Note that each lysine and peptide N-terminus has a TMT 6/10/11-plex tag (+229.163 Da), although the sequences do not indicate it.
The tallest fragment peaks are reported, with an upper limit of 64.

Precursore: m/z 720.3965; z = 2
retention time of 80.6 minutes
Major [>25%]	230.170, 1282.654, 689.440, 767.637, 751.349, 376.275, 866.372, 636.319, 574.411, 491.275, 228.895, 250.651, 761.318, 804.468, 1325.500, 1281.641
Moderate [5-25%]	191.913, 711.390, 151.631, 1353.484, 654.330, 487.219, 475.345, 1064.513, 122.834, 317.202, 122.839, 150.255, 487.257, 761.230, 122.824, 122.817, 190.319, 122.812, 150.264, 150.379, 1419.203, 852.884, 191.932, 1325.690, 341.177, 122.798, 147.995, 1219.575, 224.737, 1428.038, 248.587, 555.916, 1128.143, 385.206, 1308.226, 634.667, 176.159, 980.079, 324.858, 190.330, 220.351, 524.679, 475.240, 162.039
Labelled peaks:
y1 +K: 376.275
y2 +V: 475.345
y3 +V: 574.411
y4 +D: 689.440
y5 +N(+0.98): 804.468
b1 +S: 317.202
b4 +FGD: 636.319
b5 +N(+0.98): 751.349
b6 +D: 866.372
b8 +VV: 1064.513
parent-H2O++: 711.390
cleaved tag: 230.170
Best hit: SFGDN(+0.98)DVVK
Estimated probability: 0.99
PTMs: deamidation on N5
Calculated monoisotopic mass: 1438.7710 Da
Precursor mass error: +5.2 ppm
Intensity explained: 36%
Protein: Amino acid ABC transporter ATP-binding protein (BWR10_14030, A0A0E3CML2)
Position in protein: 14-22
Precursor neutral mass: 1438.778 Da
Order not shown by the fragments: F2-D4

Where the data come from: Biological source: Lacticaseibacillus rhamnosus. Recorded for this sample: strain: BS-Pro-8 (KCTC 15876BP); material: bacterial vesicles (extracellular vesicles and cell-derived vesicles, pooled); method: TMT 6-plex, nano-LC C18, Orbitrap Exploris 480; tmt channels: extracellular vesicles and cell-derived vesicles. Protease used: trypsin. Spectra were acquired by HCD fragmentation.